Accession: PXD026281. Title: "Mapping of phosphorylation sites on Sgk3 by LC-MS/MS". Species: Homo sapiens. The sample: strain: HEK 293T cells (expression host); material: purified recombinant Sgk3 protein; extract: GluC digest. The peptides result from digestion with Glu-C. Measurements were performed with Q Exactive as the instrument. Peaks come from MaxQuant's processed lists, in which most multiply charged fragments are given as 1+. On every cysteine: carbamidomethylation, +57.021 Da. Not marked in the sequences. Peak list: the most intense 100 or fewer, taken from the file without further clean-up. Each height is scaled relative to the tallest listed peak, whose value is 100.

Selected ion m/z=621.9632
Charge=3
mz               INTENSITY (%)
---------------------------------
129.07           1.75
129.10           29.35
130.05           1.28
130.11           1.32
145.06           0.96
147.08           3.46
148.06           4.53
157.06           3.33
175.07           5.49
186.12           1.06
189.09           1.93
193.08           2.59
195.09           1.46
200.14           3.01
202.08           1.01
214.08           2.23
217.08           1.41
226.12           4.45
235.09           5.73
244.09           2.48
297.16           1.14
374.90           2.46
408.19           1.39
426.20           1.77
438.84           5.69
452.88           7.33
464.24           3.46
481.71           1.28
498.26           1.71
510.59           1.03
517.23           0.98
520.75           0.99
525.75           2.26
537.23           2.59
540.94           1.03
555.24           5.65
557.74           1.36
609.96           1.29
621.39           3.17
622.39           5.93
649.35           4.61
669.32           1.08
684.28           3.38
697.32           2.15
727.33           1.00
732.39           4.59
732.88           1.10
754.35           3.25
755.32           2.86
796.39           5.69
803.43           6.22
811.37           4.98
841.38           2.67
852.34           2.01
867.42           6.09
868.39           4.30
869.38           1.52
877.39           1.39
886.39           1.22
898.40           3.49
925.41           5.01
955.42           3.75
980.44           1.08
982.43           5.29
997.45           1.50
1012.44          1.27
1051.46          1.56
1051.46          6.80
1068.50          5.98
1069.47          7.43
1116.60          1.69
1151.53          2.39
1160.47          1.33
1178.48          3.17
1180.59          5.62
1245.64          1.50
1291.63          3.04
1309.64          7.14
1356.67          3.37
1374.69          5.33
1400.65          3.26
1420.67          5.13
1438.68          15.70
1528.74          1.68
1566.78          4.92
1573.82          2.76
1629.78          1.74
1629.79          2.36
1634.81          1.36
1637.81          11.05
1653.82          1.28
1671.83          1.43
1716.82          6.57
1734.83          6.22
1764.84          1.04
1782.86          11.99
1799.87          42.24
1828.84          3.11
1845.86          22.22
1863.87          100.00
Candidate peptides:
* [-17.0265]-QDAKEEANKAM[+15.9949]GKKTSE (99%)
Mods: cyclisation to pyroglutamate on the N-terminus and oxidation on M11; Molecular formula: C75H126N22O31S; Calculated monoisotopic mass: 1862.8680 Da; Explained intensity: 52%; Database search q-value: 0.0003; Protein: Peptidyl-prolyl cis-trans isomerase FKBP5 (FKBP5, Q13451); Protein positions: 419-435; Species: Homo sapiens
Peak assignments: 148.06 y1; 235.09 y2; 464.24 y4; 649.35 y6; 796.39 y7; 867.42 y8; 498.26 y9^2+; 1180.59 y11; 1309.64 y12; 1438.68 y13; 1566.78 y14; 1637.81 y15; 426.20 b4; 555.24 b5; 684.28 b6; 755.32 b7; 997.45 b9; 1068.50 b10; 1400.65 b13; 1528.74 b14; 1629.79 b15; 1716.82 b16; 130.05 y1-18; 217.08 y2-18; 732.39 y7-64; 803.43 y8-64; 1116.60 y11-64; 1245.64 y12-64; 1291.63 y12-18; 1374.69 y13-64; 1420.67 y13-18; 1573.82 y15-64; 1734.83 y16-18; 408.19 b4-18; 537.23 b5-18; 852.34 b8-17; 980.44 b9-17; 1051.46 b10-17; 525.75 b10-18^2+; 1151.53 b11-64; 1863.87 prec